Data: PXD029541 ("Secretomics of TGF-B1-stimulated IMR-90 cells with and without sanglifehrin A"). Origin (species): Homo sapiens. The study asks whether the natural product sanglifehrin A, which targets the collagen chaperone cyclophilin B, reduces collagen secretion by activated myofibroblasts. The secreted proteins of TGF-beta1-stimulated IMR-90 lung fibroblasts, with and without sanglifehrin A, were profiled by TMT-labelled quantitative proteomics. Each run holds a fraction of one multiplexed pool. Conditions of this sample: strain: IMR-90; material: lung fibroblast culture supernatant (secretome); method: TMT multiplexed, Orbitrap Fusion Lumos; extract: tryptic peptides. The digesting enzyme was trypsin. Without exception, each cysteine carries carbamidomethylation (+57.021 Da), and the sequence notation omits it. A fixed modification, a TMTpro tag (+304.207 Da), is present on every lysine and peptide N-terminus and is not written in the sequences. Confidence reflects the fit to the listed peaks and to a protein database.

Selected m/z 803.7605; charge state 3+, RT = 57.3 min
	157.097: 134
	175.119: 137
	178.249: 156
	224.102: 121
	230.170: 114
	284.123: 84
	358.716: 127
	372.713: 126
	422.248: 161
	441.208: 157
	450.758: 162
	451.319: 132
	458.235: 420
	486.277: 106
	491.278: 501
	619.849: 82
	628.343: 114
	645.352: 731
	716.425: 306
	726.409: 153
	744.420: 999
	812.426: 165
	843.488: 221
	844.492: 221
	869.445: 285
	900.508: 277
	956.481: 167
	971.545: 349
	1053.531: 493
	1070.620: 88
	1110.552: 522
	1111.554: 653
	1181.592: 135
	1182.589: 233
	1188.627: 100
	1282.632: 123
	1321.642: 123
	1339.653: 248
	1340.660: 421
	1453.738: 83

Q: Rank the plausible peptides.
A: GEPGVVGAVGTAGPSGPSGLPGER (prob. 99%)

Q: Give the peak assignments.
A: 175.119 y1, 458.235 y4, 628.343 y6, 812.426 y8, 869.445 y9, 956.481 y10, 1053.531 y11, 1110.552 y12, 1181.592 y13, 1282.632 y14, 1339.653 y15, 491.278 b2, 645.352 b4, 744.420 b5, 843.488 b6, 900.508 b7, 971.545 b8, 1070.620 b9, 441.208 y4-NH3, 1321.642 y15-H2O, 726.409 b5-H2O, 716.425 a5, 157.097 int. GV, 284.123 int. EPG, 844.492 b6 isotope, 1111.554 y12 isotope